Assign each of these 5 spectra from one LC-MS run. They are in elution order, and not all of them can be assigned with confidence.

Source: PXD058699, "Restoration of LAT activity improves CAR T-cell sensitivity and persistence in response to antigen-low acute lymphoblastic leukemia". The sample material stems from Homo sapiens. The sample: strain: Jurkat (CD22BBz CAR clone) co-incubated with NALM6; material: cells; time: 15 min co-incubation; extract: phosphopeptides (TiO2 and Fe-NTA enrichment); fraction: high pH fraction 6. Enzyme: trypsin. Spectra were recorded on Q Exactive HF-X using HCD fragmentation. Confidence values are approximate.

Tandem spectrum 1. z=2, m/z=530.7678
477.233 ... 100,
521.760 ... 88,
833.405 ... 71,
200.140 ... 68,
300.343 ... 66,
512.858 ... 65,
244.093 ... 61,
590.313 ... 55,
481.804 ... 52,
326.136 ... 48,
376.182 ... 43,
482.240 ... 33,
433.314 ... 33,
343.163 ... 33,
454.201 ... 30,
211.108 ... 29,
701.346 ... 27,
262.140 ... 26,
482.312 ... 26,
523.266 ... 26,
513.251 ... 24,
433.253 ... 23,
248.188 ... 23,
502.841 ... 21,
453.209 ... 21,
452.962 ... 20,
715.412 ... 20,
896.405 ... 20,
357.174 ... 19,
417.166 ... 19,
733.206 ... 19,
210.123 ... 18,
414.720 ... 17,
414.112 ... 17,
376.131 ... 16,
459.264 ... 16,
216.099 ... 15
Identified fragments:
* 262.14 = y2+
* 376.18 = y3+
* 477.23 = y4+
* 590.31 = y5+
* 833.41 = y7+
* 343.16 = b3+
* 701.35 = y6-NH3+
* 210.12 = b2-H2O+
* 211.11 = b2-NH3+
* 326.14 = b3-NH3+
* 453.21 = b4-H2O+
* 454.20 = b4-NH3+
* 896.41 = b8-H2O+
* 200.14 = a2+
* 521.76 = prec-H2O++
* 216.10 = internal-TN
* 244.09 = internal-DQ
Top candidate: QVDQLTNDK
Match probability: 98%
Other candidates: n/a

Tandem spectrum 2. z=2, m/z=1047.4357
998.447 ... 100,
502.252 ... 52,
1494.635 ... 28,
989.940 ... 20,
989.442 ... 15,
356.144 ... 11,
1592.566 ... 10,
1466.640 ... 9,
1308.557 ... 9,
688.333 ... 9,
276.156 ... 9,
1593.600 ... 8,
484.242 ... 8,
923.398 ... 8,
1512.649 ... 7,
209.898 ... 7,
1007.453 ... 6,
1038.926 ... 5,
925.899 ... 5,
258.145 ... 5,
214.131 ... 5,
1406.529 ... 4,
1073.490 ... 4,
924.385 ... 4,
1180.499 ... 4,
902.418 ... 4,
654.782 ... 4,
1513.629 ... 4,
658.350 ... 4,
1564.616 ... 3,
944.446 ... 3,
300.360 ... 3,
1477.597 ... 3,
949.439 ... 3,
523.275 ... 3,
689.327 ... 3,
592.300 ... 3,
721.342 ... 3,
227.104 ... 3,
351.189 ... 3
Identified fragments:
* 276.16 = y2+
* 502.25 = y4+
* 688.33 = y5+
* 944.45 = y7+
* 1073.49 = y8+
* 214.13 = b2+
* 351.19 = b3+
* 523.28 = b5+
* 1406.53 = b12+
* 258.15 = y2-H2O+
* 484.24 = y4-H2O+
* 592.30 = b6-H3PO4+
* 721.34 = b7-H3PO4+
* 923.40 = b9-H3PO4+
* 1180.50 = b11-H3PO4+
* 1308.56 = b12-H3PO4+
* 654.78 = b12-H3PO4++
* 1494.64 = b13-H3PO4+
* 998.45 = prec-H3PO4++
* 1038.93 = prec-NH3++
* 227.10 = internal-PE
* 356.14 = internal-PEE
Top candidate: RGHTAS[+79.9663]ESDEQQWPEEK
Match probability: 75%
Other candidates: RGHTASES[+79.9663]DEQQWPEEK 20%
Localization is not certain.

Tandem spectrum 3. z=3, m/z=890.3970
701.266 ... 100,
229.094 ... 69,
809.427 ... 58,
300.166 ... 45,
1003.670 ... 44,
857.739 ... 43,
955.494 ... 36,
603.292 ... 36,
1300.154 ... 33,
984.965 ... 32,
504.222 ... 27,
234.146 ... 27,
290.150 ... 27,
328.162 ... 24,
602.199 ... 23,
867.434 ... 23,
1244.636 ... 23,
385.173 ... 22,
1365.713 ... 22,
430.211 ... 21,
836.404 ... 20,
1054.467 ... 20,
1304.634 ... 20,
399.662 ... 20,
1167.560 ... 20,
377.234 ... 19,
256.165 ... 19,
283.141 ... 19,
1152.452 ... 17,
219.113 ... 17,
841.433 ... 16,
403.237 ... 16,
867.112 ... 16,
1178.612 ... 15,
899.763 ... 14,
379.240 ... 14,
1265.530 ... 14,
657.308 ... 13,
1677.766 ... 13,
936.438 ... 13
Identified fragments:
* 234.15 = y2+
* 955.49 = y8+
* 1304.63 = y11+
* 1677.77 = y14+
* 936.44 = y16++
* 984.97 = y17++
* 602.20 = b4+
* 701.27 = b5+
* 399.66 = b6++
* 504.22 = b4-H3PO4+
* 603.29 = b5-H3PO4+
* 857.74 = prec-H3PO4+++
Top candidate: RS[+79.9663]YDVPPPPM[+15.9949]EPDHPFYSNISK
Match probability: 90%
Other candidates: n/a

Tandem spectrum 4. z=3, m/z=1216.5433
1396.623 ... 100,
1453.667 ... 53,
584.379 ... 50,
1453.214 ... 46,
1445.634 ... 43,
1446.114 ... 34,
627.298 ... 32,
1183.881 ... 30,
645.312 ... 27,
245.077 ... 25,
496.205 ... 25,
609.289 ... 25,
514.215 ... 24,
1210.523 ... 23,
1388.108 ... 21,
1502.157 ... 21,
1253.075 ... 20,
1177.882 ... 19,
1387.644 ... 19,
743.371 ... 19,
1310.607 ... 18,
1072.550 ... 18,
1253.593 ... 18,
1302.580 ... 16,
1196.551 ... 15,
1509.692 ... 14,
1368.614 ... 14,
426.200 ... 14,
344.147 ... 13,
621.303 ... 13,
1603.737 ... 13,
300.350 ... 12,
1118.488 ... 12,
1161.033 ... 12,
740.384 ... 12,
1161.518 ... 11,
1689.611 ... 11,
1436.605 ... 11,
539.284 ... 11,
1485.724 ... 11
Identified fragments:
* 584.38 = y5+
* 1072.55 = y9+
* 1445.63 = y25++
* 1502.16 = y26++
* 245.08 = b2+
* 344.15 = b3+
* 645.31 = b6+
* 743.37 = y13-H3PO4++
* 1161.03 = y20-H3PO4++
* 1196.55 = y21-H3PO4++
* 1253.08 = y22-H3PO4++
* 1310.61 = y23-H3PO4++
* 1396.62 = y25-H3PO4++
* 1436.61 = y25-H2O++
* 1603.74 = y29-H3PO4++
* 514.22 = b5-H2O+
* 627.30 = b6-H2O+
* 740.38 = b7-H2O+
* 1183.88 = prec-H3PO4+++
Top candidate: EDVSTLIGDDLASC[+57.0215]KDETDES[+79.9663]SKEETEPQVLK
Match probability: 45%
Other candidates: EDVSTLIGDDLASC[+57.0215]KDETDESS[+79.9663]KEETEPQVLK 30%; EDVSTLIGDDLAS[+79.9663]C[+57.0215]KDETDESSKEETEPQVLK 10%
Localization is not certain.

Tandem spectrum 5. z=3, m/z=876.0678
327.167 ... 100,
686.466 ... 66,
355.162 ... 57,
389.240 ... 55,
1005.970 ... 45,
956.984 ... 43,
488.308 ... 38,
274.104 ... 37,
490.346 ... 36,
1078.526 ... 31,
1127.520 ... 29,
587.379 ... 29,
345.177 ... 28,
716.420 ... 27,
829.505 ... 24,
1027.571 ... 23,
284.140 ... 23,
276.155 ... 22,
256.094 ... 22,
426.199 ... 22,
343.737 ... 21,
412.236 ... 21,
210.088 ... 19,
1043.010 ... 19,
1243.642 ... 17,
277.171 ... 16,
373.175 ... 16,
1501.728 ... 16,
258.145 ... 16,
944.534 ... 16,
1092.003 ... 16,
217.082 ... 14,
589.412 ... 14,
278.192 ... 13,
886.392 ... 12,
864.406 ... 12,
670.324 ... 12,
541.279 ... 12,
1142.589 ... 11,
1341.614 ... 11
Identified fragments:
* 276.16 = y2+
* 389.24 = y3+
* 488.31 = y4+
* 587.38 = y5+
* 716.42 = y6+
* 829.51 = y7+
* 944.53 = y8+
* 1341.61 = y11+
* 864.41 = y14++
* 1005.97 = y16++
* 1092.00 = y18++
* 1127.52 = y19++
* 217.08 = b2+
* 274.10 = b3+
* 373.18 = b4+
* 258.15 = y2-H2O+
* 1027.57 = y9-H3PO4+
* 1142.59 = y10-H3PO4+
* 1243.64 = y11-H3PO4+
* 1501.73 = y13-H3PO4+
* 956.98 = y16-H3PO4++
* 1043.01 = y18-H3PO4++
* 1078.53 = y19-H3PO4++
* 256.09 = b3-H2O+
* 355.16 = b4-H2O+
* 426.20 = b5-H2O+
* 345.18 = a4+
* 284.14 = internal-PW
* 412.24 = internal-PWK
* 541.28 = internal-PWKE
* 670.32 = internal-PWKEE
Top candidate: ESGVAGDPWKEETDT[+79.9663]DLEVVLEK
Match probability: 85%
Other candidates: ESGVAGDPWKEET[+79.9663]DTDLEVVLEK 15%
Localization is not certain.